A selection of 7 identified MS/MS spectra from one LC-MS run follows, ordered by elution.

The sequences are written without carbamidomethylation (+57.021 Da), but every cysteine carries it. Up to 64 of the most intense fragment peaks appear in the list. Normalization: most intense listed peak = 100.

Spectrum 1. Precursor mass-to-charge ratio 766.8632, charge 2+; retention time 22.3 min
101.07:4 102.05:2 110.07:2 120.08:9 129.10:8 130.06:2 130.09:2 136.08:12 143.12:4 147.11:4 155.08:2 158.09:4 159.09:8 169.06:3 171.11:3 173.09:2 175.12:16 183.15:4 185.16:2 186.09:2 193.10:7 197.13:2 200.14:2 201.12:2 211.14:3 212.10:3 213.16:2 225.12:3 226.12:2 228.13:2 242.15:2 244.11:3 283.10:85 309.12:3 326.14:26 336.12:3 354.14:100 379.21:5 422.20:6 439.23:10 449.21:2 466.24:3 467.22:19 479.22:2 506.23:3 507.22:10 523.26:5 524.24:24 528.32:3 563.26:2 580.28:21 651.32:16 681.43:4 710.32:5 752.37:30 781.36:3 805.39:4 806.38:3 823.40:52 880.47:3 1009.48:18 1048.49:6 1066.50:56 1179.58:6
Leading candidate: (-17.03)-QGNALGWATAGGSGFR
Match probability: 0.99
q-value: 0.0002
Peak annotations:
101.07 4 imm. Q
102.05 2 unassigned
110.07 2 unassigned
120.08 9 imm. F
129.10 8 unassigned
130.06 2 unassigned
130.09 2 unassigned
136.08 12 unassigned
143.12 4 internal-LG-28
147.11 4 unassigned
155.08 2 internal-AT-18
158.09 4 y(1)-17
159.09 8 imm. W
169.06 3 b(2)
171.11 3 internal-LG
173.09 2 internal-AT
175.12 16 y(1)
183.15 4 unassigned
185.16 2 unassigned
186.09 2 internal-NA
193.10 7 unassigned
197.13 2 unassigned
200.14 2 unassigned
201.12 2 unassigned
211.14 3 unassigned
212.10 3 unassigned
213.16 2 unassigned
225.12 3 unassigned
226.12 2 unassigned
228.13 2 unassigned
242.15 2 internal-ALG
244.11 3 unassigned
283.10 85 b(3)
309.12 3 unassigned
326.14 26 a(4)
336.12 3 unassigned
354.14 100 b(4)
379.21 5 y(3)
422.20 6 unassigned
439.23 10 a(5)
449.21 2 b(5)-18
466.24 3 y(4)
467.22 19 b(5)
479.22 2 unassigned
506.23 3 b(6)-18
507.22 10 b(6)-17
523.26 5 y(5)
524.24 24 b(6)
528.32 3 unassigned
563.26 2 y(6)-17
580.28 21 y(6)
651.32 16 y(7)
681.43 4 unassigned
710.32 5 b(7)
752.37 30 y(8)
781.36 3 b(8)
805.39 4 y(9)-18
806.38 3 y(9)-17
823.40 52 y(9)
880.47 3 unassigned
1009.48 18 y(10)
1048.49 6 y(11)-18
1066.50 56 y(11)
1179.58 6 y(12)

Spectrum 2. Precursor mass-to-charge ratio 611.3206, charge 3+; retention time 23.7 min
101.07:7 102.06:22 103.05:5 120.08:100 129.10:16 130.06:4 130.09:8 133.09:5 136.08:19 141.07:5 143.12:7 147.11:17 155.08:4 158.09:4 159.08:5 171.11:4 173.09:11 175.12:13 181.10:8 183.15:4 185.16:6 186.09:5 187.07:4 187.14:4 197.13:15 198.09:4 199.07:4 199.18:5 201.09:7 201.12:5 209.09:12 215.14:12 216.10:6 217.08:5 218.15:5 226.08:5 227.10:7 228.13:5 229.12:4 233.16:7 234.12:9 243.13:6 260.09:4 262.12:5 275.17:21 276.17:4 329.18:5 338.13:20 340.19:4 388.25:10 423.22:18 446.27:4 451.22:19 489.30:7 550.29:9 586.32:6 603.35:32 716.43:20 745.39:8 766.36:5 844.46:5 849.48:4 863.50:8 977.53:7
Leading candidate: EPEIVDTANFLNTLGAK
Match probability: 0.99
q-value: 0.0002
Peak annotations:
101.07 7 unassigned
102.06 22 a(1)
103.05 5 unassigned
120.08 100 imm. F
129.10 16 y(1)-18
130.06 4 unassigned
130.09 8 y(1)-17
133.09 5 unassigned
136.08 19 unassigned
141.07 5 unassigned
143.12 7 internal-LG-28
147.11 17 y(1)
155.08 4 internal-TA-18
158.09 4 internal-AN-28
159.08 5 unassigned
171.11 4 internal-LG
173.09 11 internal-TA
175.12 13 unassigned
181.10 8 unassigned
183.15 4 unassigned
185.16 6 unassigned
186.09 5 internal-AN
187.07 4 unassigned
187.14 4 internal-TL-28
197.13 15 internal-TL-18
198.09 4 internal-NT-18
199.07 4 internal-DT-18
199.18 5 unassigned
201.09 7 unassigned
201.12 5 y(2)-17
209.09 12 b(2)-18
215.14 12 internal-TL
216.10 6 internal-NT
217.08 5 internal-DT
218.15 5 y(2)
226.08 5 unassigned
227.10 7 b(2)
228.13 5 internal-LN
229.12 4 unassigned
233.16 7 unassigned
234.12 9 internal-NF-28
243.13 6 internal-EI
260.09 4 unassigned
262.12 5 internal-NF
275.17 21 y(3)
276.17 4 unassigned
329.18 5 internal-LNT
338.13 20 b(3)-18
340.19 4 internal-PEI
388.25 10 y(4)
423.22 18 unassigned
446.27 4 unassigned
451.22 19 b(4)-18
489.30 7 y(5)
550.29 9 b(5)-18
586.32 6 y(6)-17
603.35 32 y(6)
716.43 20 y(7)
745.39 8 unassigned
766.36 5 b(7)-18
844.46 5 unassigned
849.48 4 unassigned
863.50 8 y(8)
977.53 7 y(9)

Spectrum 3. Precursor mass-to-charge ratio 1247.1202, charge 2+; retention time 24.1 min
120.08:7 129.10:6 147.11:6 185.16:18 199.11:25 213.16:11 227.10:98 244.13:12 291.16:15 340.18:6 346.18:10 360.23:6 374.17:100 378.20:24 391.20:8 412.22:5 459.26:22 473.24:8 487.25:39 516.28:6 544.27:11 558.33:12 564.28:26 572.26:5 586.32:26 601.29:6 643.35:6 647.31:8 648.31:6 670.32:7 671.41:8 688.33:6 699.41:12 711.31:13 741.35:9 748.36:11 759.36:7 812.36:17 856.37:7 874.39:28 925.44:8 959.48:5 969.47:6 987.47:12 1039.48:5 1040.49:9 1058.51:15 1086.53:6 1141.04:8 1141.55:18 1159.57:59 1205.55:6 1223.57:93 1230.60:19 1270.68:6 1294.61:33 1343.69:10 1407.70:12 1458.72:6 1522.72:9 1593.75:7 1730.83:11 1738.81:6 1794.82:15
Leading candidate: VLPEFLGGSADLAPSNLTM(+15.99)WSGSK
Match probability: 0.99
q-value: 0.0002
Peak annotations:
120.08 7 imm. F
129.10 6 y(1)-18
147.11 6 y(1)
185.16 18 a(2)
199.11 25 unassigned
213.16 11 b(2)
227.10 98 unassigned
244.13 12 unassigned
291.16 15 y(3)
340.18 6 internal-LPE
346.18 10 unassigned
360.23 6 unassigned
374.17 100 internal-PEF
378.20 24 y(4)
391.20 8 unassigned
412.22 5 internal-PSNL
459.26 22 unassigned
473.24 8 unassigned
487.25 39 internal-LPEF
516.28 6 unassigned
544.27 11 internal-PEFLG
558.33 12 a(5)
564.28 26 y(5)
572.26 5 unassigned
586.32 26 b(5)
601.29 6 unassigned
643.35 6 unassigned
647.31 8 y(6)-64
648.31 6 unassigned
670.32 7 unassigned
671.41 8 a(6)
688.33 6 unassigned
699.41 12 b(6)
711.31 13 y(6)
741.35 9 unassigned
748.36 11 y(7)-64
759.36 7 unassigned
812.36 17 y(7)
856.37 7 unassigned
874.39 28 unassigned
925.44 8 y(8)
959.48 5 unassigned
969.47 6 unassigned
987.47 12 unassigned
1039.48 5 y(9)
1040.49 9 unassigned
1058.51 15 unassigned
1086.53 6 b(11)
1141.04 8 y(22)^2
1141.55 18 y(22)^2 isotope
1159.57 59 y(11)-64
1205.55 6 y(11)-18
1223.57 93 y(11)
1230.60 19 y(12)-64
1270.68 6 b(13)
1294.61 33 y(12)
1343.69 10 y(13)-64
1407.70 12 y(13)
1458.72 6 y(14)-64
1522.72 9 y(14)
1593.75 7 y(15)
1730.83 11 y(18)-64
1738.81 6 unassigned
1794.82 15 y(18)

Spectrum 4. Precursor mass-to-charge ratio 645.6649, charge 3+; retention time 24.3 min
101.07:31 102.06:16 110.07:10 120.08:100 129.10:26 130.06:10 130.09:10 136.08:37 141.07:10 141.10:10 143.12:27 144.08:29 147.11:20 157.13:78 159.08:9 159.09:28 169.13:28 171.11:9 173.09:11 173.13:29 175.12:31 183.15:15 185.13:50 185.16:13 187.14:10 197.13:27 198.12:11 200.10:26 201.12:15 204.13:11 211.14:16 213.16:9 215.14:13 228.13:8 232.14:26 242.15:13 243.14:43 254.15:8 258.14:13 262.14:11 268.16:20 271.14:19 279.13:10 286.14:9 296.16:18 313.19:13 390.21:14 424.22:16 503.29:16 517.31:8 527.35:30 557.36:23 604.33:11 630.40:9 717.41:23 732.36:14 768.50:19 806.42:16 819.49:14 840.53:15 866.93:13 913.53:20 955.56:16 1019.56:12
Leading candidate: AIADGDFFANPVLTAAVDK
Match probability: 0.90
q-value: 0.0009
Peak annotations:
101.07 31 unassigned
102.06 16 unassigned
110.07 10 unassigned
120.08 100 imm. F
129.10 26 y(1)-18
130.06 10 unassigned
130.09 10 y(1)-17
136.08 37 unassigned
141.07 10 unassigned
141.10 10 unassigned
143.12 27 unassigned
144.08 29 unassigned
147.11 20 y(1)
157.13 78 a(2)
159.08 9 unassigned
159.09 28 unassigned
169.13 28 unassigned
171.11 9 unassigned
173.09 11 unassigned
173.13 29 unassigned
175.12 31 unassigned
183.15 15 unassigned
185.13 50 b(2)
185.16 13 unassigned
187.14 10 unassigned
197.13 27 unassigned
198.12 11 unassigned
200.10 26 unassigned
201.12 15 unassigned
204.13 11 unassigned
211.14 16 unassigned
213.16 9 unassigned
215.14 13 unassigned
228.13 8 unassigned
232.14 26 unassigned
242.15 13 internal-AAV
243.14 43 unassigned
254.15 8 unassigned
258.14 13 unassigned
262.14 11 y(2)
268.16 20 unassigned
271.14 19 unassigned
279.13 10 unassigned
286.14 9 internal-AVD
296.16 18 unassigned
313.19 13 unassigned
390.21 14 unassigned
424.22 16 unassigned
503.29 16 y(5)
517.31 8 unassigned
527.35 30 unassigned
557.36 23 unassigned
604.33 11 y(6)
630.40 9 unassigned
717.41 23 y(7)
732.36 14 unassigned
768.50 19 unassigned
806.42 16 unassigned
819.49 14 unassigned
840.53 15 unassigned
866.93 13 y(17)-18^2
913.53 20 y(9)
955.56 16 unassigned
1019.56 12 unassigned

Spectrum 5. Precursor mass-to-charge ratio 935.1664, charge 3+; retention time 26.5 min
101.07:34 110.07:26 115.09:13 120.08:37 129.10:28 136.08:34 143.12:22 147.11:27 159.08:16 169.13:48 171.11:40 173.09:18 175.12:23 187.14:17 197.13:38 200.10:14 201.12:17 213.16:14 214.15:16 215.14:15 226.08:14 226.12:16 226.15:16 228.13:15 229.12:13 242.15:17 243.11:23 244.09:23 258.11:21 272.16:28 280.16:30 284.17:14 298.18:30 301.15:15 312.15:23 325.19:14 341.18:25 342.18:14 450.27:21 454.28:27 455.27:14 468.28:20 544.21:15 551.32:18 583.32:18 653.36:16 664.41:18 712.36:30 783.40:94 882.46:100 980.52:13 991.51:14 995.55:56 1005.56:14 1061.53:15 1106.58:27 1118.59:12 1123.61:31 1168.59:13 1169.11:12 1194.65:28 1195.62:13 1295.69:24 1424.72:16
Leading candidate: LGTPVTINQVLDQETAQLVAEELGHK
Match probability: 0.99
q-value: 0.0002
Peak annotations:
101.07 34 imm. Q
110.07 26 imm. H
115.09 13 unassigned
120.08 37 unassigned
129.10 28 y(1)-18
136.08 34 unassigned
143.12 22 a(2)
147.11 27 y(1)
159.08 16 internal-GT
169.13 48 internal-PV-28
171.11 40 b(2)
173.09 18 internal-TA
175.12 23 unassigned
187.14 17 internal-TI-28
197.13 38 internal-PV
200.10 14 internal-AQ
201.12 17 internal-VT
213.16 14 internal-VL
214.15 16 internal-QL-28
215.14 15 internal-TI
226.08 14 unassigned
226.12 16 unassigned
226.15 16 unassigned
228.13 15 internal-IN
229.12 13 internal-LD
242.15 17 internal-QL
243.11 23 internal-NQ
244.09 23 internal-DQ
258.11 21 internal-QE
272.16 28 b(3)
280.16 30 internal-TPV-18
284.17 14 y(2)
298.18 30 internal-TPV
301.15 15 internal-TAQ
312.15 23 unassigned
325.19 14 unassigned
341.18 25 unassigned
342.18 14 internal-NQV
450.27 21 b(5)-18
454.28 27 y(4)
455.27 14 unassigned
468.28 20 b(5)
544.21 15 unassigned
551.32 18 b(6)-18
583.32 18 y(5)
653.36 16 internal-PVTINQ
664.41 18 b(7)-18
712.36 30 y(6)
783.40 94 y(7)
882.46 100 y(8)
980.52 13 unassigned
991.51 14 unassigned
995.55 56 y(9)
1005.56 14 b(10)-18
1061.53 15 y(19)^2
1106.58 27 y(10)-17
1118.59 12 unassigned
1123.61 31 y(10)
1168.59 13 unassigned
1169.11 12 unassigned
1194.65 28 y(11)
1195.62 13 unassigned
1295.69 24 y(12)
1424.72 16 y(13)

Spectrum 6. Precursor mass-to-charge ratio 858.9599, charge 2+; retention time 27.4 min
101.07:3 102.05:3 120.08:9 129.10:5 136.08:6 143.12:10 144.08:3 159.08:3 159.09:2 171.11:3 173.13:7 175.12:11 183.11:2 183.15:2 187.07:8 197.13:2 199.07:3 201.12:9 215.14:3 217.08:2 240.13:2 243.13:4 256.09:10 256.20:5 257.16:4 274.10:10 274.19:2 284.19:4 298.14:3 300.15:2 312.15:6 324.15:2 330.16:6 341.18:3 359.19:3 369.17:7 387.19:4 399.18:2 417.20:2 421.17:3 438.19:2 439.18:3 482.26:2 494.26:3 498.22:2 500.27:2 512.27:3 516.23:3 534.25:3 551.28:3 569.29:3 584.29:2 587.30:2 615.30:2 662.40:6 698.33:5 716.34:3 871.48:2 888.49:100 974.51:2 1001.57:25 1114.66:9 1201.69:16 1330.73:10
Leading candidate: GESLESLIPEAFAVVR
Match probability: 0.99
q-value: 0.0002
Peak annotations:
101.07 3 unassigned
102.05 3 imm. E
120.08 9 imm. F
129.10 5 unassigned
136.08 6 unassigned
143.12 10 internal-AV-28
144.08 3 unassigned
159.08 3 a(2)
159.09 2 unassigned
171.11 3 internal-AV
173.13 7 internal-SL-28
175.12 11 y(1)
183.11 2 internal-SL-18
183.15 2 unassigned
187.07 8 b(2)
197.13 2 unassigned
199.07 3 internal-ES-18
201.12 9 internal-SL
215.14 3 internal-LE-28
217.08 2 internal-ES
240.13 2 unassigned
243.13 4 internal-LE
256.09 10 b(3)-18
256.20 5 unassigned
257.16 4 y(2)-17
274.10 10 b(3)
274.19 2 y(2)
284.19 4 unassigned
298.14 3 internal-PEA
300.15 2 unassigned
312.15 6 internal-ESL-18
324.15 2 unassigned
330.16 6 internal-ESL
341.18 3 unassigned
359.19 3 unassigned
369.17 7 b(4)-18
387.19 4 b(4)
399.18 2 unassigned
417.20 2 internal-SLES
421.17 3 unassigned
438.19 2 unassigned
439.18 3 unassigned
482.26 2 unassigned
494.26 3 unassigned
498.22 2 b(5)-18
500.27 2 unassigned
512.27 3 unassigned
516.23 3 b(5)
534.25 3 unassigned
551.28 3 unassigned
569.29 3 unassigned
584.29 2 unassigned
587.30 2 unassigned
615.30 2 unassigned
662.40 6 y(6)
698.33 5 b(7)-18
716.34 3 b(7)
871.48 2 unassigned
888.49 100 y(8)
974.51 2 unassigned
1001.57 25 y(9)
1114.66 9 y(10)
1201.69 16 y(11)
1330.73 10 y(12)

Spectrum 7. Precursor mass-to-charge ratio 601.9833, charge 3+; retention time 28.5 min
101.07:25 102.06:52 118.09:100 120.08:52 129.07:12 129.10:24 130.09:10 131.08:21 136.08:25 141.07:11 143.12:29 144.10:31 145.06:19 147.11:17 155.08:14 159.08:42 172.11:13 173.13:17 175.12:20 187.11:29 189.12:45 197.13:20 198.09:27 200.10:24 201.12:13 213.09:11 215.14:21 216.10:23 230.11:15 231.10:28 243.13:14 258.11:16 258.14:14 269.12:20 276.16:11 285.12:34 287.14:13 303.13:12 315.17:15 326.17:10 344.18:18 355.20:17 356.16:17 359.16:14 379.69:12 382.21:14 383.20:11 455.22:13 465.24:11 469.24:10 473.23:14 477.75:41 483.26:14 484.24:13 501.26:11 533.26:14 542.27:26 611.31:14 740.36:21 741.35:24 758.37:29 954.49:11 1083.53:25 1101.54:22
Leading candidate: QASITQELTEIVSGASAV
Match probability: 0.90
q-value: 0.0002
Peak annotations:
101.07 25 a(1)
102.06 52 imm. E
118.09 100 y(1)
120.08 52 unassigned
129.07 12 unassigned
129.10 24 unassigned
130.09 10 unassigned
131.08 21 unassigned
136.08 25 unassigned
141.07 11 unassigned
143.12 29 unassigned
144.10 31 unassigned
145.06 19 unassigned
147.11 17 unassigned
155.08 14 unassigned
159.08 42 unassigned
172.11 13 a(2)
173.13 17 unassigned
175.12 20 unassigned
187.11 29 unassigned
189.12 45 y(2)
197.13 20 unassigned
198.09 27 internal-SGA-18
200.10 24 b(2)
201.12 13 unassigned
213.09 11 unassigned
215.14 21 unassigned
216.10 23 internal-SGA
230.11 15 internal-ASA
231.10 28 unassigned
243.13 14 unassigned
258.11 16 unassigned
258.14 14 y(3)-18
269.12 20 b(3)-18
276.16 11 y(3)
285.12 34 unassigned
287.14 13 b(3)
303.13 12 internal-SGAS
315.17 15 internal-VSGA
326.17 10 internal-ELT-18
344.18 18 internal-ELT
355.20 17 unassigned
356.16 17 unassigned
359.16 14 internal-TQE
379.69 12 unassigned
382.21 14 b(4)-18
383.20 11 b(4)-17
455.22 13 unassigned
465.24 11 unassigned
469.24 10 unassigned
473.23 14 y(6)-18
477.75 41 unassigned
483.26 14 b(5)-18
484.24 13 b(5)-17
501.26 11 b(5)
533.26 14 unassigned
542.27 26 unassigned
611.31 14 b(6)-18
740.36 21 b(7)-18
741.35 24 b(7)-17
758.37 29 b(7)
954.49 11 b(9)-18
1083.53 25 b(10)-18
1101.54 22 b(10)

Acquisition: Proteins were proteolysed with trypsin. Instrument and fragmentation method: Q Exactive HF, HCD.